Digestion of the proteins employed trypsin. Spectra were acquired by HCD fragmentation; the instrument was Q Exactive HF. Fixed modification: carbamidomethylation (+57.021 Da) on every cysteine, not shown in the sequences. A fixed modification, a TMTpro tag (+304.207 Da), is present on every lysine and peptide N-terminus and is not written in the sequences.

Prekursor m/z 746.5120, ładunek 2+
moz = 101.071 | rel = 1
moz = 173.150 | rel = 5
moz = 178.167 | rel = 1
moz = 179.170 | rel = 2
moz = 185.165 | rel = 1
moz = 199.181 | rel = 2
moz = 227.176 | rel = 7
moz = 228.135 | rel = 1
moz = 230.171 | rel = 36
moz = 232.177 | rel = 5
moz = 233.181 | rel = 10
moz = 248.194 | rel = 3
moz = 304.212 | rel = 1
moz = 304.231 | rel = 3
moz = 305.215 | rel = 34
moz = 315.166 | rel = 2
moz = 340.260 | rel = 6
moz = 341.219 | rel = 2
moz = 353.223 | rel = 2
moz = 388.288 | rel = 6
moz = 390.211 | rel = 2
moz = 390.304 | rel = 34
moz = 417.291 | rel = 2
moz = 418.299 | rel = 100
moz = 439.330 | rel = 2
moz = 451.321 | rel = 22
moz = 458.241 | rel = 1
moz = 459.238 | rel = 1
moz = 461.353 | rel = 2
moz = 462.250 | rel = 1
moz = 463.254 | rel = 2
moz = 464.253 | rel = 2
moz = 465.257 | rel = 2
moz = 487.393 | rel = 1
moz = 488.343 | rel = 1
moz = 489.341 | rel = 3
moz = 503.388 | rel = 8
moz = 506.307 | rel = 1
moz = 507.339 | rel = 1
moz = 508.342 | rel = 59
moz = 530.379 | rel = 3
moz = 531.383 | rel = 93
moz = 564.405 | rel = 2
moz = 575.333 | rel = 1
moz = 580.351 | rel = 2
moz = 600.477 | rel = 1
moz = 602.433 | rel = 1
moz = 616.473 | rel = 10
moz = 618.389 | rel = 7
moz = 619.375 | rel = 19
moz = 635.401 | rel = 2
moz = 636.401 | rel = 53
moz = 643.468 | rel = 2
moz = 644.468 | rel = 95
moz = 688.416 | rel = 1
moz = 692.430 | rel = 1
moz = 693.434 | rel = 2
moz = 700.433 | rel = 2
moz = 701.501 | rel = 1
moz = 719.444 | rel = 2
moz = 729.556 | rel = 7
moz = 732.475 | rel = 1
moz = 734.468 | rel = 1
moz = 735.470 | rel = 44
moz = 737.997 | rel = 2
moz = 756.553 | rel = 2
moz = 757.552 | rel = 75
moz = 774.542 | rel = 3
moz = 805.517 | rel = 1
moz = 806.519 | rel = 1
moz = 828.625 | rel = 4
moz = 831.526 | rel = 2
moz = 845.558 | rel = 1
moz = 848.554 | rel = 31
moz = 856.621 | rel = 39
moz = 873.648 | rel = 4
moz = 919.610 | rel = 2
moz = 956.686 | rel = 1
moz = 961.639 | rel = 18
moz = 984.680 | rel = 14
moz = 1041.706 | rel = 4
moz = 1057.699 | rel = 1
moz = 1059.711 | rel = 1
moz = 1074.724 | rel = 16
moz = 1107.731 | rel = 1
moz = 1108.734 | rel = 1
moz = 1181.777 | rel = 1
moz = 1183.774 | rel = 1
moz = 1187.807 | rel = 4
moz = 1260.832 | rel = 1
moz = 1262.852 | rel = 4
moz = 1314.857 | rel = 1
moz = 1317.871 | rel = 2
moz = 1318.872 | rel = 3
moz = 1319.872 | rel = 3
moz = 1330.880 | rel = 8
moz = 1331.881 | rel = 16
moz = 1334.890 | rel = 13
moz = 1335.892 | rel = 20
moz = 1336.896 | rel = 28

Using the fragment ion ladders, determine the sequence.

Precursor m/z = 746.5120, charge = 2+, neutral mass = 1491.009 Da.

y ions in order from the C-terminus, measured from water plus a proton (19.018):
y1 451.321: +432.303 = K(+304.21)
y2 508.342: +57.021 = G
y3 636.401: +128.059 = Q
y4 735.470: +99.069 = V
y5 848.554: +113.084 = L/I
y6 961.639: +113.085 = L/I
y7 1074.724: +113.085 = L/I
The last y ion falls 417.29 short of MH+, which corresponds to L/I with the terminal +304.21

b series | from N-terminus | start H+ (1.007):
b1 418.299: +417.292 = L/I with the terminal +304.21
b2 531.383: +113.084 = L/I
b3 644.468: +113.085 = L/I
b4 757.552: +113.084 = L/I
b5 856.621: +99.069 = V
b6 984.680: +128.059 = Q
b7 1041.706: +57.026 = G
From the last b ion up to MH+ less water: 432.30 = K(+304.21)

It matches LLLLVQGK, which is 1491.005 Da by calculation. Telling L from I takes more than these masses.

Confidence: 99%
Ions assigned: 451.32 is y1 +K, 508.34 is y2 +G, 636.40 is y3 +Q, 735.47 is y4 +V, 848.55 is y5 +L, 961.64 is y6 +L, 1074.72 is y7 +L, 418.30 is b1 +L, 531.38 is b2 +L, 644.47 is b3 +L, 757.55 is b4 +L, 856.62 is b5 +V, 984.68 is b6 +Q, 1041.71 is b7 +G, 618.39 is y3-H2O, 619.38 is y3-NH3, 831.53 is y5-NH3, 1057.70 is y7-NH3, 390.30 is a1, 503.39 is a2, 616.47 is a3, 729.56 is a4, 828.63 is a5, 956.69 is a6, 738.00 is p-NH3++, 199.18 is internal LL-CO, 227.18 is internal LL, 228.14 is internal VQ, 340.26 is internal LLL, 341.22 is internal LVQ, 439.33 is internal LLLV, 101.07 is imm(Q), 305.22 is intact tag